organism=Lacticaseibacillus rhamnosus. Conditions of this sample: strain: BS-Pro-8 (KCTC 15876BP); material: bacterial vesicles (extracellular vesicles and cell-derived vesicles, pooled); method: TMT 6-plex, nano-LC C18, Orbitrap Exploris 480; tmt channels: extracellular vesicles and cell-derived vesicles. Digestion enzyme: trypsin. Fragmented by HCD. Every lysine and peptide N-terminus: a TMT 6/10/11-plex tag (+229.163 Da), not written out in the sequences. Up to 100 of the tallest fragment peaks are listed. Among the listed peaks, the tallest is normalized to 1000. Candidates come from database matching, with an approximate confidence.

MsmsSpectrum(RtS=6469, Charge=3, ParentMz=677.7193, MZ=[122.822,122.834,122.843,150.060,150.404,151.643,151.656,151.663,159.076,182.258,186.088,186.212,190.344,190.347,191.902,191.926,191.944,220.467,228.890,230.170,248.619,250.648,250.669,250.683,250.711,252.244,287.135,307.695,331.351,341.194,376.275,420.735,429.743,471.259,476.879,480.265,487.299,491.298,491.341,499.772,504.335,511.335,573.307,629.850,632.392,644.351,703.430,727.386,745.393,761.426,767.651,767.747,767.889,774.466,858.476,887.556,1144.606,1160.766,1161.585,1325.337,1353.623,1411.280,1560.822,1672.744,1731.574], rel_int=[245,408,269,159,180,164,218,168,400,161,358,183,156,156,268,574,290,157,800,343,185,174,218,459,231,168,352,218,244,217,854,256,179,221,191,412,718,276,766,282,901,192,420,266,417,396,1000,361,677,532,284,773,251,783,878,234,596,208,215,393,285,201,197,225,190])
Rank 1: LDDATLTGQLAAQQK
ID confidence: very high
Next best: none in contention
Mods: only the fixed ones
Molecular formula: C82[13C]8H153N21[15N]2O29
Monoisotopic mass: 2030.1414 Da
Error: -2.6 ppm
Matched intensity: 35%
Bond coverage: 10 of 14
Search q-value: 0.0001
Measured neutral mass: 2030.136 Da
Fragment annotation: 703.430: y4; 504.335: y2; 858.476: b6; 376.275: y1; 774.466: y5; 745.393: b5; 1144.606: b9; 573.307: b3; 632.392: y3; 644.351: b4; 727.386: b5-H2O; 287.135: int TGQ; 230.170: tag ion; 887.556: y6